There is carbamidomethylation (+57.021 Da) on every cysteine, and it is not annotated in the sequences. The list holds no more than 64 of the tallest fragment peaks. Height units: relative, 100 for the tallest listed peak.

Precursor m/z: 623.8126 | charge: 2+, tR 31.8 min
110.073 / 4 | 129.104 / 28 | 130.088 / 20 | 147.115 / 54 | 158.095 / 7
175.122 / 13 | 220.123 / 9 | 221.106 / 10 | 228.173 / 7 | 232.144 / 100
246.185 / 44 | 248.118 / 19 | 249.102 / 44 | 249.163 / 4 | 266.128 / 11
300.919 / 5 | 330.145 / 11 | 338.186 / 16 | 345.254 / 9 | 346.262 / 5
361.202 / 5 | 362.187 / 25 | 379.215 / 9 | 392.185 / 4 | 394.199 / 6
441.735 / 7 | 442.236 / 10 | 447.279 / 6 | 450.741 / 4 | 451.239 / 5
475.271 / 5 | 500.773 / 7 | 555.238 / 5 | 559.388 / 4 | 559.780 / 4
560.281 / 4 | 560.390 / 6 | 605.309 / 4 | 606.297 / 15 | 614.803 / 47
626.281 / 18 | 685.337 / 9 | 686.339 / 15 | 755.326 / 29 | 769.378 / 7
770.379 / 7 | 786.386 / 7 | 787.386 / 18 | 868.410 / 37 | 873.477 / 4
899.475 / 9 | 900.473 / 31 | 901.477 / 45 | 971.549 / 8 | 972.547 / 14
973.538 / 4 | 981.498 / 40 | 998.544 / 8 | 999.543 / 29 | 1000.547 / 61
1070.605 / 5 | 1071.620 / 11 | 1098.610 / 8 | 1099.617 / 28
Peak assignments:
175.122 y1
338.186 y2
555.238 y4
626.281 y5
755.326 y6
868.410 y7
981.498 y8
559.780 y9^2
266.128 b2
379.215 b3
158.095 y1-NH3
248.118 b2-H2O
249.102 b2-NH3
361.202 b3-H2O
362.187 b3-NH3
475.271 b4-NH3
614.803 precursor-H2O^2
110.073 immonium H
560.281 y9^2 13C
Best match: QHLIEACGYR
Certainty: 99%
Could also be: -
Theoretical neutral mass: 1245.5924 Da
Bond coverage: 8 of 9
Neutral mass: 1245.611 Da
Order not fixed by the main ion series: C7-G8

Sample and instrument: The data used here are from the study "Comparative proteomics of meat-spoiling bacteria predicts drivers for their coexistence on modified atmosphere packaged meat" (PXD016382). Experimental condition: material: bacterial cells; medium: meat simulation medium; time: exponential growth phase. Peptides were generated by digestion with trypsin. Tandem mass spectra were obtained on Q Exactive HF-X by means of HCD fragmentation.